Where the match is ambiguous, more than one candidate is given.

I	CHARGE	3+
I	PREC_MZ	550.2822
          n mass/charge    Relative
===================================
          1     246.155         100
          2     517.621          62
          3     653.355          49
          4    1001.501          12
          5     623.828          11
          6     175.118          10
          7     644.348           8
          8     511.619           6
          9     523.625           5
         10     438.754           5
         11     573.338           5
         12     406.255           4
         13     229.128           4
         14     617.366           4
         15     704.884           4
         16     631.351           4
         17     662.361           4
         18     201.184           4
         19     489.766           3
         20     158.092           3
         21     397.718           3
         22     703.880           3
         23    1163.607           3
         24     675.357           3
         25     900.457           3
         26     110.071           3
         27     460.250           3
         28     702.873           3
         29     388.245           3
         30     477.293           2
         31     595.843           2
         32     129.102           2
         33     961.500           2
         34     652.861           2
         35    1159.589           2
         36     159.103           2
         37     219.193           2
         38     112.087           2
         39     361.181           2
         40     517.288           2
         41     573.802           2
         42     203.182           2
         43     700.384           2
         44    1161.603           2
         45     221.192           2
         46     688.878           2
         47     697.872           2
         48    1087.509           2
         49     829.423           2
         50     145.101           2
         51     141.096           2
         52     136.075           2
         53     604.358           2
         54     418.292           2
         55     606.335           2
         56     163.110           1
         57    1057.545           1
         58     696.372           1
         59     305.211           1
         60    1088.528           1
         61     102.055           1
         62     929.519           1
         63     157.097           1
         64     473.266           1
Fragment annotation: 102.055 -> Imm-E, 112.087 -> Imm-R-NH3, 158.092 -> y1-NH3, 175.118 -> y1, 229.128 -> y2-NH3, 246.155 -> y2, 305.211 -> tag ion, 361.181 -> y3, 406.255 -> b1, 438.754 -> y7++, 460.250 -> y4, 473.266 -> y8-H3PO4++, 477.293 -> b2, 489.766 -> b6-H3PO4++, 517.621 -> prec-H3PO4+++, 573.338 -> y5, 595.843 -> b8-H3PO4++, 606.335 -> b3, 653.355 -> b9-H3PO4++, 675.357 -> b4-H3PO4, 688.878 -> b10-H3PO4++
Candidate: [iTRAQ8plex]-TAES[Phospho]FRLVDAR
Chance of being right: 0.99
Molecular formula: C61[13C]7H114N20[15N]O24P | Error: -2.5 ppm | Backbone bonds with an ion: 9 of 10 | Order taken from the database: F5-R6

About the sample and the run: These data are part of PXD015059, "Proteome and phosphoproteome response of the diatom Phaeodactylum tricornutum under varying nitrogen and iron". In terms of species, the sample is from Phaeodactylum tricornutum. The sample: material: cells; fraction: fraction 2. These spectra were measured on LTQ Orbitrap Velos.